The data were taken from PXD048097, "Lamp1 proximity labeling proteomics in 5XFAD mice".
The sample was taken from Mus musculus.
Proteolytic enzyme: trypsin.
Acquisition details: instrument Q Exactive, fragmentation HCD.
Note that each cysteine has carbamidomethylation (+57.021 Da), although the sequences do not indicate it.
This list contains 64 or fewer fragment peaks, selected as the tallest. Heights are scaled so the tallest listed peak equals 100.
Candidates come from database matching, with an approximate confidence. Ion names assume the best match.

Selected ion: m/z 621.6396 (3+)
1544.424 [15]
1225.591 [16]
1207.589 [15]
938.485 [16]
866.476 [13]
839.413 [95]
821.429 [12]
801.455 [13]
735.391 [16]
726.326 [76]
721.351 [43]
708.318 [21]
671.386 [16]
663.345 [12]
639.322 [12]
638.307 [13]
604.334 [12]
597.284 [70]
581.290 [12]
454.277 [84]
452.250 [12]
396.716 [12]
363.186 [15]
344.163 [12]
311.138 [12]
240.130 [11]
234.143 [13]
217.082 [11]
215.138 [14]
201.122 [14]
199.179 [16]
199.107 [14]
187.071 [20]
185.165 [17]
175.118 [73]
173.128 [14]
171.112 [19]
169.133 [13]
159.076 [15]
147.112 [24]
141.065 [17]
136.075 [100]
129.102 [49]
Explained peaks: y1-18 (129.102) | y1 (147.112) | a2 (159.076) | b2 (187.071) | y3 (363.186) | internal-PTGPV (452.250) | internal-PTGPVE (581.290) | y5 (597.284) | b7 (638.307) | y6-18 (708.318) | y6 (726.326) | y7 (839.413) | y8 (938.485) | y11-18 (1207.589) | y11 (1225.591)
First choice: ADPTGPVEGTVIESFTDK
Probability: 90%
Intensity explained: 43%; Bonds covered: 8 of 17; From protein: Translation initiation factor IF-2, mitochondrial (Mtif2, Q91YJ5); Species: Mus musculus; Observed mass: 1861.897 Da; Residues the ladder does not order: A1-D2, P3-V7, E8-T10, S14-F15, T16-D17